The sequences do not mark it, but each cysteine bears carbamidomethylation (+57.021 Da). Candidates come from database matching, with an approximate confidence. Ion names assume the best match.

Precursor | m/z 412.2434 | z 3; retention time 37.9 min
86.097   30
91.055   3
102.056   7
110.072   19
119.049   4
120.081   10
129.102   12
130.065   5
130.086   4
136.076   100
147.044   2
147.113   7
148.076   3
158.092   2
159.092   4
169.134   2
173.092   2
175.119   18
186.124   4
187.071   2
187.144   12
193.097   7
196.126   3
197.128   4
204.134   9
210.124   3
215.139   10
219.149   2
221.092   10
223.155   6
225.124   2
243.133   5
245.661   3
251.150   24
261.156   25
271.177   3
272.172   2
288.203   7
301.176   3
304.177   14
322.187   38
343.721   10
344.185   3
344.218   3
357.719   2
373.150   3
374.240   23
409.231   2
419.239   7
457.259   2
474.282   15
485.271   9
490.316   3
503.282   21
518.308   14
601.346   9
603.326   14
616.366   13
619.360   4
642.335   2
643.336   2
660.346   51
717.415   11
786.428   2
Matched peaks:
86.097,immonium L/I
102.056,immonium E
110.072,immonium H
129.102,y1-H2O
130.086,y1-NH3
147.113,y1
169.134,int. PV-CO
186.124,y2-H2O
187.144,int. TL-CO
197.128,int. PV
204.134,y2
210.124,b4 2+
215.139,int. TL
223.155,a2
225.124,int. LE-H2O
243.133,int. LE
251.150,b2
261.156,y3
301.176,b6-H2O 2+
304.177,b3-H2O
322.187,b3
357.719,b7-H2O 2+
374.240,y4
419.239,b4
485.271,y5-H2O
490.316,a5
503.282,y5
518.308,b5
601.346,b6-H2O
616.366,y6
619.360,b6
717.415,y7
Possible peptides:
1. HLAPVTLELGGK 99%
Formula: C56H95N15O16
Calculated mass: 1233.7081 Da
Precursor mass error: +0.2 ppm
Bonds covered: 10 of 11
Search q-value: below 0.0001
Protein match: Aldehyde dehydrogenase (FRAAL3411, Q0RKA3)
Species: Frankia alni

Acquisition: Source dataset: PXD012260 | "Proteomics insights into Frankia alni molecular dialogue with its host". The origin of the sample is Frankia alni ACN14a. Experimental condition: strain: ACN14a. Digest: trypsin. Spectra were acquired on Q Exactive.